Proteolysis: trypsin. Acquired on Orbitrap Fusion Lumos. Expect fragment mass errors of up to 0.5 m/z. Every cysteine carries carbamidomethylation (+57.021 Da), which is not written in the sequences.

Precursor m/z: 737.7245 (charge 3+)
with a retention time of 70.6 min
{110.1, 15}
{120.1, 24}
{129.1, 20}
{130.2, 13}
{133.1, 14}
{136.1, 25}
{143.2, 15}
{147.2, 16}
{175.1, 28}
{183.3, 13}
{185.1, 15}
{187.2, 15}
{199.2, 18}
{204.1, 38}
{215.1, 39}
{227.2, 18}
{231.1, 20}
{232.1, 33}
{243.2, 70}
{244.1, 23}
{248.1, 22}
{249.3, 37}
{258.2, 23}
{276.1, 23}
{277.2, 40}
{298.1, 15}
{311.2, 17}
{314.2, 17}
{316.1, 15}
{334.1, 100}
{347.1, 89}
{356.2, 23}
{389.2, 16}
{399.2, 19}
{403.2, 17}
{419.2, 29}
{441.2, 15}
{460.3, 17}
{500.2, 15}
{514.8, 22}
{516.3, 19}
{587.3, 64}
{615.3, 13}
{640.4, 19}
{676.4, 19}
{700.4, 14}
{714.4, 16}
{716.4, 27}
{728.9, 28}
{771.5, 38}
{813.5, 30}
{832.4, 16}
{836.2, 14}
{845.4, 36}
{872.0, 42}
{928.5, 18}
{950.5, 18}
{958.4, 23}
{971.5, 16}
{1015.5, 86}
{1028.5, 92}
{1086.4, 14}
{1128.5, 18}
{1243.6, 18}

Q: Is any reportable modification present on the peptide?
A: No, none to report.

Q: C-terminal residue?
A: It is arginine (R).

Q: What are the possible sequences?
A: IELLAEDFSDKHHALFLGR
How sure: 99%
Other candidates: none in contention

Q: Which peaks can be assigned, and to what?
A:
110.1 → Imm-H
120.1 → Imm-F
175.1 → y1
215.1 → a2
232.1 → y2
243.2 → b2
356.2 → b3
587.3 → y5-H2O
676.4 → y6
714.4 → y12^2+
813.5 → y7
872.0 → y15^2+
928.5 → y16^2+
950.5 → y8
1243.6 → b11-H2O

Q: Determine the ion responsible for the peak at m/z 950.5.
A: m/z 950.5 is labelled y8, which refers to the last 8 residues (HHALFLGR), charge 1+.

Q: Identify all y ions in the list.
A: y1, y2, y6, y7, y8, y12, y15 and y16.

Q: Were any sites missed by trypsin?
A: Missed after K11; count 1.

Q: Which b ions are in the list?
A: b2 and b3.